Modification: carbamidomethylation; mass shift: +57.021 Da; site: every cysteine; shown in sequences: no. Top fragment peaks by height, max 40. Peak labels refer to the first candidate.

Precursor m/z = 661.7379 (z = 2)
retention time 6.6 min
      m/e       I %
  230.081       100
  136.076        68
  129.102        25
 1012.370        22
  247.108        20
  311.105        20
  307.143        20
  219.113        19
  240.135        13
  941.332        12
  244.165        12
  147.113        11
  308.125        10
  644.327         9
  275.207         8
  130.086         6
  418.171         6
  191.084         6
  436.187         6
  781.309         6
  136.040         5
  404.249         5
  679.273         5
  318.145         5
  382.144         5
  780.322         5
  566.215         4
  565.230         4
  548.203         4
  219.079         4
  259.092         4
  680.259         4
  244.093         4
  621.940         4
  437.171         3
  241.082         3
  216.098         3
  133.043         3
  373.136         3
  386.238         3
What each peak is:
  147.113 y1+ +K
  307.143 y2+ +C
  436.187 y3+ +E
  565.230 y4+ +E
  680.259 y5+ +N(+0.98)
  781.309 y6+ +T
  941.332 y7+ +C
  1012.370 y8+ +A
  311.105 b2+ +YM(+15.99)
  382.144 b3+ +A
  129.102 y1-H2O+
  130.086 y1-NH3+
  418.171 y3-H2O+
  548.203 y4-NH3+
  247.108 b2-CH4SO+
  318.145 b3-CH4SO+
  191.084 int M(+15.99)A-CO
  219.079 int M(+15.99)A
  241.082 int EE-H2O
  259.092 int EE
  133.043 immonium C(cam)
  136.076 immonium Y
Peptide matches:
#1 YM(+15.99)ACTN(+0.98)EECK: 0.90
Modifications: oxidation on M2 and deamidation on N6; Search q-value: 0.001; Neutral mass: 1321.461 Da; Order taken from the database: Y1-M2

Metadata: The digestion used trypsin. For these measurements the instrument was Q Exactive HF and fragmentation was done by HCD.